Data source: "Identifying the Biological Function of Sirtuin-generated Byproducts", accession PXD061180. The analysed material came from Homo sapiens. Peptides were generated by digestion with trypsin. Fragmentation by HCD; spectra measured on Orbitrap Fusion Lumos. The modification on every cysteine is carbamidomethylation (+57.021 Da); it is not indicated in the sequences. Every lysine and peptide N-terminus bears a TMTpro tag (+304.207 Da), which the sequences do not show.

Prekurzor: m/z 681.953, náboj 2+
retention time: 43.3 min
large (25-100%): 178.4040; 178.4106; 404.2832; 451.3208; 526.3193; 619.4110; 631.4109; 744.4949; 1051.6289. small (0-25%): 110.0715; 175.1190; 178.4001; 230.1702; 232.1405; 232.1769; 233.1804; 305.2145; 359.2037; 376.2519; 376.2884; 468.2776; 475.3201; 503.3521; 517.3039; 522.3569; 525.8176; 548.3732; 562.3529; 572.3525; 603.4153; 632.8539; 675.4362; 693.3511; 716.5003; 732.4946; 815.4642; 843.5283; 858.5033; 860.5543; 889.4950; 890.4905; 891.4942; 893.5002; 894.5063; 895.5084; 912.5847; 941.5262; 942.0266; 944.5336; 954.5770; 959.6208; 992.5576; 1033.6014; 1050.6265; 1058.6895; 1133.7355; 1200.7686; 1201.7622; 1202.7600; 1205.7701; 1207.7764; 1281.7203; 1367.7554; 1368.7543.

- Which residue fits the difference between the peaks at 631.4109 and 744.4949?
  Spacing 113.0840 -> leucine or isoleucine (L/I), residue mass 113.0841.

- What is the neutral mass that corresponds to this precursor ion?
  1361.891 Da, where the mass equals 2 times (m/z − 1.00728).

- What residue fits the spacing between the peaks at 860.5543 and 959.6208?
  gap=99.0665; residue=valine (V); residue mass=99.0684

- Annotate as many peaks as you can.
  y1 at 451.3208, y2 at 522.3569, y3 at 619.4110, y4 at 732.4946, y5 at 860.5543, y6 at 959.6208, b1 at 404.2832, b2 at 503.3521, b3 at 631.4109, b4 at 744.4949, b6 at 912.5847, y5-17 at 843.5283, a1 at 376.2884, a3 at 603.4153, a4 at 716.5003, tag ion at 305.2145

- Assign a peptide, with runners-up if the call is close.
  VVQLPAK - very high

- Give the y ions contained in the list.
  y1, y2, y3, y4, y5 and y6.